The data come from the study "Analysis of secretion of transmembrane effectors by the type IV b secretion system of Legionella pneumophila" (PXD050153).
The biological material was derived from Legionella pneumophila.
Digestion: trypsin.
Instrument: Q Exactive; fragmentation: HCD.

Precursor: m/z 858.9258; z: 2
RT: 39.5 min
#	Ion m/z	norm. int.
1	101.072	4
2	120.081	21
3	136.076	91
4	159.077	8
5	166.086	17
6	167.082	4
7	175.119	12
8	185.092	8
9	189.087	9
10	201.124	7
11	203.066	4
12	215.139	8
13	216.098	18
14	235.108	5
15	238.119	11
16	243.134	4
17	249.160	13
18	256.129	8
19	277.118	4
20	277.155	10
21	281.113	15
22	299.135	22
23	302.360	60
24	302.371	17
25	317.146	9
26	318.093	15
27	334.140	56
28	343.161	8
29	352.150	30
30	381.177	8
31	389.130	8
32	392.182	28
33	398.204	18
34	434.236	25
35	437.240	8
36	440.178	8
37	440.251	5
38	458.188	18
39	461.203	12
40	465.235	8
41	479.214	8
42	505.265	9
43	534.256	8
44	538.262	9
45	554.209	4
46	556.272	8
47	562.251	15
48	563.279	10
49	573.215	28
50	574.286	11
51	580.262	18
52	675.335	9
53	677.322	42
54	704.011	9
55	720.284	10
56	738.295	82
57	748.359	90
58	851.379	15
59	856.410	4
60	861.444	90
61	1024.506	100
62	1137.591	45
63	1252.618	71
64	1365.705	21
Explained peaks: 175.119 -> y1, 434.236 -> y4, 563.279 -> y5, 677.322 -> y6, 748.359 -> y7, 861.444 -> y8, 1024.506 -> y9, 1137.591 -> y10, 1252.618 -> y11, 1365.705 -> y12, 189.087 -> b2, 352.150 -> b3, 465.235 -> b4, 580.262 -> b5, 856.410 -> b7, 334.140 -> b3-H2O, 562.251 -> b5-H2O, 675.335 -> b6-H2O, 437.240 -> a4, 159.077 -> int(GT), 249.160 -> int(YL-CO), 277.155 -> int(YL), 392.182 -> int(YLD), 479.214 -> int(SYLD), 505.265 -> int(YLDL), 136.076 -> imm Y
Plausible peptides:
1) TSYLDLYLANEGTTR - 99%
Modified residues: none
Molecular formula: C75H117N19O27
Precursor error: +0.2 ppm
Bond coverage: 11 of 14
Residues the ladder does not order: T1-S2, G12-T14